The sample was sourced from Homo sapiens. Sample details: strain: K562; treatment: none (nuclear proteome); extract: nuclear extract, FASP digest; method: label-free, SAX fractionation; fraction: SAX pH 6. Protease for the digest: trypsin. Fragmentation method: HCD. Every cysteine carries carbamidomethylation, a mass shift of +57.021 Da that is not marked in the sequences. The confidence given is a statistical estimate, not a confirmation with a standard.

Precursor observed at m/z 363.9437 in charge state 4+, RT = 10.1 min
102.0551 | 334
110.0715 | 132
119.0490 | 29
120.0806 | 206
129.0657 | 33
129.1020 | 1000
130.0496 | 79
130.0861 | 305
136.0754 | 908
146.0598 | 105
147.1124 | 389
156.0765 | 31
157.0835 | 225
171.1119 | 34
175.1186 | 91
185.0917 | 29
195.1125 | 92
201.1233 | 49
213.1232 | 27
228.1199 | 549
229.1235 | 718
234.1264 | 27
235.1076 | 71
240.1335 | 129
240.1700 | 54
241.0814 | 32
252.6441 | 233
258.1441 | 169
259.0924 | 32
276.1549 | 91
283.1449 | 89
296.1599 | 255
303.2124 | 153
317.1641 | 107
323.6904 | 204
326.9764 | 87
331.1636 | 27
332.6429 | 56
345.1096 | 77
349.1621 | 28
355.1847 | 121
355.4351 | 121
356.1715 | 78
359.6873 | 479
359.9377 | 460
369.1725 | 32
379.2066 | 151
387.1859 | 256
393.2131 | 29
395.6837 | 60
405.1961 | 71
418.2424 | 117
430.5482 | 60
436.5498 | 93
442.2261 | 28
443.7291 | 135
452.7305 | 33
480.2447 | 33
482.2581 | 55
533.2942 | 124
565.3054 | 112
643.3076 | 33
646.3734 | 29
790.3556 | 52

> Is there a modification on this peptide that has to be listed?
No.

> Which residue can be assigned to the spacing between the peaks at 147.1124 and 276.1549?
Observed difference: 129.0425. Matching residue: glutamate (E). Residue mass: 129.0426.

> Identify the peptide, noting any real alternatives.
1. KKEYEELKEEK	very high

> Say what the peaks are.
102.06: imm(E); 129.10: b2²⁺; 130.09: y1-NH3; 136.08: imm(Y); 147.11: y1; 240.17: b2-NH3; 241.08: internal-EE-H2O; 258.14: y2-H2O; 259.09: internal-EE; 276.15: y2; 323.69: y5²⁺; 331.16: b5-NH3²⁺; 359.69: precursor-NH3⁴⁺; 359.94: precursor-NH3⁴⁺ isotope; 379.21: y6-H2O²⁺; 387.19: y3-H2O; 393.21: b9³⁺; 395.68: b6-NH3²⁺; 405.20: y3; 442.23: y10³⁺; 443.73: y7-H2O²⁺; 452.73: y7²⁺; 533.29: y4; 646.37: y5; 790.36: b6-NH3

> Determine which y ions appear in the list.
y1, y2, y3, y4, y5, y7 and y10.

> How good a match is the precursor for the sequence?
With a calculated m/z of 363.9450, the error comes to -3.5 ppm.

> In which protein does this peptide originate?
Centromere protein F (CENPF, P49454), residues 606 to 616.